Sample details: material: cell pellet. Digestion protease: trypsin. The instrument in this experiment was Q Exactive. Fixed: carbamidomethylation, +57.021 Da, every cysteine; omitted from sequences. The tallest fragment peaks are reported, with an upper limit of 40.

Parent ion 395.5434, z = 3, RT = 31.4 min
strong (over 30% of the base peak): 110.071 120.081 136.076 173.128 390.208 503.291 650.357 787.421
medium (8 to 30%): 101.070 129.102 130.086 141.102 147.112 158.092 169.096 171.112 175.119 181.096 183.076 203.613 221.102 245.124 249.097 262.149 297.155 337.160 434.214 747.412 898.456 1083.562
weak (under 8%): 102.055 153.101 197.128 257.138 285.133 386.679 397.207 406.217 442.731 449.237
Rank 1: TPAQHFLQSR
Estimated probability: 99%
PTMs: none | Theoretical neutral mass: 1183.6098 Da | Error: -1.2 ppm | Cleavages seen: 7 of 9 | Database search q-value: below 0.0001 | Protein match: Methicillin resistance protein (HMPREF9195_01963, A0AA87NTR4) | Residues: 16-25 | Order not shown by the fragments: P2-Q4
Marked peaks:
101.070 imm Q
110.071 imm H
120.081 imm F
141.102 PA-CO internal
158.092 y1-NH3
169.096 PA internal
171.112 a2
175.119 y1
181.096 b2-H2O
245.124 y2-NH3
257.138 HF-CO internal
262.149 y2
285.133 HF internal
297.155 PAQ internal
337.160 AQH internal
390.208 y3
434.214 PAQH internal
449.237 y7-H2O++
503.291 y4
650.357 y5
787.421 y6
898.456 y7-NH3
1083.562 y9